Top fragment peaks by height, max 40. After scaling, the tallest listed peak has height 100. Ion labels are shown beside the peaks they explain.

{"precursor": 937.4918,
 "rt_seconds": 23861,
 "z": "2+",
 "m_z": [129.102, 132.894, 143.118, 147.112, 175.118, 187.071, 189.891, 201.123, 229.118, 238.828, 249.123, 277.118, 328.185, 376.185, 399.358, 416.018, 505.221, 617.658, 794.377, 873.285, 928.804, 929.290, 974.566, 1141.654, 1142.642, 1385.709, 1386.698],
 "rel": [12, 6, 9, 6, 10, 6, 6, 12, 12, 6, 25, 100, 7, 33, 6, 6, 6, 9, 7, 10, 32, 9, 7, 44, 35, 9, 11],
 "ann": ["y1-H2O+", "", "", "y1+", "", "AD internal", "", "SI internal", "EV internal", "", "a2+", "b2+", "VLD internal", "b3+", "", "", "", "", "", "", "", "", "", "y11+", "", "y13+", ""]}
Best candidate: FEVLDEPADVIASIDLK (0.90)
Formula: C85H136N18O29; Theoretical neutral mass: 1872.9721 Da; Error: -1.6 ppm; Bonds covered: 5 of 16; Precursor neutral mass: 1872.969 Da

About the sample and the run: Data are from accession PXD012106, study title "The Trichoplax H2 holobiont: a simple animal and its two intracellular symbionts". Organism of origin: Trichoplax sp. H2. The enzyme used for digestion was trypsin. The fragmentation method was HCD, and the measurements were made on Q Exactive.